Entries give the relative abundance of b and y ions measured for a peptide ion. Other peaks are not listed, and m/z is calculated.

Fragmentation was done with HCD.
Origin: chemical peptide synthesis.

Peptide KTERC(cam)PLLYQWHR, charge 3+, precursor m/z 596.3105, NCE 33
1161.609 [3] "b9"
1112.600 [5] "y8"
1015.547 [5] "y7"
998.545 [13] "b8"
902.463 [37] "y6"
885.461 [18] "b7"
829.915 [87] "y12 2+"
789.379 [87] "y5"
779.391 [24] "y11 2+"
714.870 [8] "y10 2+"
675.324 [6] "b5"
626.316 [50] "y4"
581.308 [5] "b9 2+"
556.804 [3] "y8 2+"
499.776 [24] "b8 2+"
498.257 [52] "y3"
451.735 [5] "y6 2+"
443.234 [48] "b7 2+"
395.193 [16] "y5 2+"
386.692 [16] "b6 2+"
338.166 [6] "b5 2+"
312.178 [19] "y2"
249.632 [5] "y3 2+"
175.119 [100] "y1"
156.593 [3] "y2 2+"

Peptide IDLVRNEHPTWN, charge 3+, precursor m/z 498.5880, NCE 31
977.516 [100] "b8"
840.457 [29] "b7"
690.836 [82] "y11 2+"
681.352 [7] "b11 2+"
654.299 [7] "y5"
633.323 [33] "y10 2+"
588.312 [45] "b10 2+"
576.781 [7] "y9 2+"
537.788 [14] "b9 2+"
527.247 [5] "y8 2+"
517.241 [45] "y4"
489.262 [52] "b8 2+"
342.202 [4] "b3"
319.140 [27] "y2"
229.118 [33] "b2"
133.061 [90] "y1"

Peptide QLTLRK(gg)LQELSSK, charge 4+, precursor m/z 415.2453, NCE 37
854.521 [6] "b6"
804.446 [2] "y7"
691.362 [8] "y6"
658.388 [3] "y10 2+"
612.383 [27] "b5"
601.846 [5] "y9 2+"
563.304 [17] "y5"
434.261 [30] "y4"
427.764 [3] "b6 2+"
321.177 [100] "y3"
242.150 [7] "b2"
234.145 [58] "y2"
161.092 [1] "y3 2+"
147.113 [53] "y1"

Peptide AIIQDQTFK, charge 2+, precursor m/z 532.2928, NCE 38
879.457 [100] "y7"
766.373 [100] "y6"
638.314 [92] "y5"
523.287 [39] "y4"
395.229 [52] "y3"
383.690 [2] "y6 2+"
298.213 [4] "b3"
294.181 [55] "y2"
185.128 [87] "b2"
147.113 [35] "y1"

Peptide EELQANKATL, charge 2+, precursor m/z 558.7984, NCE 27
985.495 [21] "b9"
884.447 [35] "b8"
858.504 [44] "y8"
813.410 [5] "b7"
745.420 [46] "y7"
685.315 [4] "b6"
617.362 [100] "y6"
571.272 [6] "b5"
546.325 [34] "y5"
500.235 [7] "b4"
493.251 [9] "b9 2+"
442.727 [6] "b8 2+"
432.282 [15] "y4"
429.756 [22] "y8 2+"
407.209 [2] "b7 2+"
373.214 [7] "y7 2+"
372.177 [14] "b3"
304.187 [2] "y3"
259.092 [81] "b2"
233.150 [55] "y2"
132.102 [36] "y1"

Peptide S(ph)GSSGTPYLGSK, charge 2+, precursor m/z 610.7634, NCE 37
996.500 [2] "y10"
909.468 [25] "y9"
822.436 [27] "y8"
765.414 [16] "y7"
664.366 [100] "y6"
567.314 [15] "y5"
404.250 [50] "y4"
383.211 [1] "y7 2+"
332.687 [4] "y6 2+"
312.059 [6] "b3"
291.166 [68] "y3"
234.145 [20] "y2"
225.027 [8] "b2"
147.113 [21] "y1"